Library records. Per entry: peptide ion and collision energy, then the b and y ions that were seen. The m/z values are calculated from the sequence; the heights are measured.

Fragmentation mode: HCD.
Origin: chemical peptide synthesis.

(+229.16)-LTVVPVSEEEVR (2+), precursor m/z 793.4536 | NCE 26
175.12 210 y1
274.19 490 y2
343.25 490 b1
403.23 120 y3
444.30 270 b2
532.27 190 y4
543.37 480 b3
642.44 999 b4
748.35 40 y6
838.56 110 b6
925.59 30 b7
944.47 949 y8
1043.54 350 y9
1054.63 150 b8
1142.61 200 y10
1183.68 120 b9
1243.65 649 y11
1312.72 310 b10
1411.79 100 b11

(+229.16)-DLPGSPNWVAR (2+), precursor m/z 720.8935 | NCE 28
175.12 250 y1
246.16 30 y2
345.20 769 b1
458.28 969 b2
492.26 40 y9 2+
531.30 30 y4
555.33 40 b3
612.36 40 b4
699.39 260 b5
742.40 140 y6
829.43 40 y7
886.45 90 y8
910.48 170 b7
983.51 999 y9
1096.59 450 y10
1195.63 70 b9
1266.67 130 b10

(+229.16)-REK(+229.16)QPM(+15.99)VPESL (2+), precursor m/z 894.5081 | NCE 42
132.10 212 y1
219.13 333 y2
348.18 91 y3
386.27 333 b1
445.23 787 y4
515.31 272 b2
544.30 61 y5
549.35 999 b5 2+
622.86 727 b6 2+
672.40 91 b7 2+
785.44 61 b9 2+
872.57 182 b3
1000.63 242 b4
1097.68 151 b5
1569.88 182 b9

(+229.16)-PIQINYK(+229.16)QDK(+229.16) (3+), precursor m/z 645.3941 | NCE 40
327.22 30 b1
376.28 999 y1
440.31 363 b2
488.81 61 y4 2+
491.30 212 y2
568.37 545 b3
619.36 272 y3
627.37 242 y6 2+
658.41 61 b7 2+
681.45 182 b4
683.91 121 y7 2+
747.94 151 y8 2+
779.95 182 b9 2+
795.49 242 b5
804.48 61 y9 2+
958.56 91 b6
976.62 121 y4
1139.68 91 y5
1253.73 151 y6
1366.81 61 y7
1607.95 30 y9

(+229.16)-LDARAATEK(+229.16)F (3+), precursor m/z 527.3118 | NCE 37
166.09 210 y1
343.21 390 b4 2+
378.73 370 b5 2+
414.25 380 b6 2+
458.28 110 b2
464.77 210 b7 2+
523.34 999 y2
529.30 380 b8 2+
652.39 729 y3
685.42 170 b4
707.92 70 b9 2+
753.43 829 y4
756.46 300 b5
824.47 440 y5
827.49 260 b6
895.51 240 y6
928.54 110 b7
1057.58 230 b8

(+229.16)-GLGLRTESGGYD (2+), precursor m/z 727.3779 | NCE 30
134.04 50 y1
287.19 320 b1
297.11 380 y2
354.13 280 y3
400.28 639 b2
411.15 100 y4
414.27 150 b6 2+
457.30 290 b3
478.79 699 b7 2+
498.18 70 y5
522.31 320 b8 2+
550.82 879 b9 2+
570.38 300 b4
579.33 749 b10 2+
660.86 999 b11 2+

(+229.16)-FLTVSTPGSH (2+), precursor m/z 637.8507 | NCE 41
156.08 999 y1
243.11 60 y2
300.13 40 y3
377.24 80 b1
393.19 20 y8 2+
397.18 70 y4
490.32 70 b2
591.37 120 b3
690.44 50 b4
777.47 60 b5
878.52 20 b6
1032.59 10 b8

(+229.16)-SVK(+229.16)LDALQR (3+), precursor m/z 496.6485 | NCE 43
175.12 509 y1
303.18 60 y2
317.20 140 b1
387.27 160 b3 2+
416.26 100 y3
443.81 50 b4 2+
487.30 500 y4
501.32 999 b5 2+
536.84 260 b6 2+
586.37 60 y8 2+
593.38 40 b7 2+
602.33 50 y5
657.41 50 b8 2+
715.41 40 y6
1001.64 20 b5

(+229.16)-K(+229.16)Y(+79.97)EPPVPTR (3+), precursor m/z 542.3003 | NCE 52
175.12 999 y1
276.17 80 y2
294.22 260 b1 2+
333.70 10 y6 2+
373.22 569 y3
415.73 230 b2 2+
472.29 80 y4
480.25 679 b3 2+
528.78 350 b4 2+
569.34 230 y5
587.43 70 b1
666.39 659 y6
830.46 20 b2
959.50 30 b3

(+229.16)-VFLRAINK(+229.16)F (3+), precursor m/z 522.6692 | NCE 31
166.09 10 y1
329.24 30 b1
373.25 40 b4 2+
476.31 40 b2
522.33 669 b7 2+
523.34 999 y2
589.39 20 b3
619.38 50 y8 2+
637.39 90 y3
750.47 30 y4
821.51 40 y5

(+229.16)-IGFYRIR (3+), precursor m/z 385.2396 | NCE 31
175.12 589 y1
222.66 30 y3 2+
288.20 310 y2
304.19 60 y4 2+
343.25 190 b1
377.72 30 y5 2+
400.28 999 b2
406.23 290 y6 2+
433.76 440 b5 2+
444.30 30 y3
547.34 699 b3
607.37 30 y4
710.41 110 b4
754.44 20 y5
811.46 130 y6

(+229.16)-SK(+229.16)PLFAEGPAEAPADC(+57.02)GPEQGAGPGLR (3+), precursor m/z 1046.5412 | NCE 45
175.12 420 y1
288.20 50 y2
317.20 220 b1
337.73 270 b2 2+
345.22 30 y3
386.26 90 b3 2+
442.28 240 y4
442.80 719 b4 2+
499.30 280 y5
516.34 999 b5 2+
551.85 579 b6 2+
570.34 120 y6
616.38 639 b7 2+
627.36 330 y7
644.89 979 b8 2+
674.46 669 b2
693.41 100 b9 2+
728.93 110 b10 2+
755.42 350 y8
771.51 90 b3
793.45 30 b11 2+
828.97 10 b12 2+
884.46 40 y9
884.60 300 b4
981.51 250 y10
1031.67 350 b5
1038.53 320 y11
1102.70 200 b6
1198.56 529 y12
1231.75 170 b7
1288.77 160 b8
1313.59 120 y13
1384.63 90 y14
1456.86 10 b10
1481.68 240 y15
1552.72 40 y16
1585.90 10 b11
1681.76 10 y17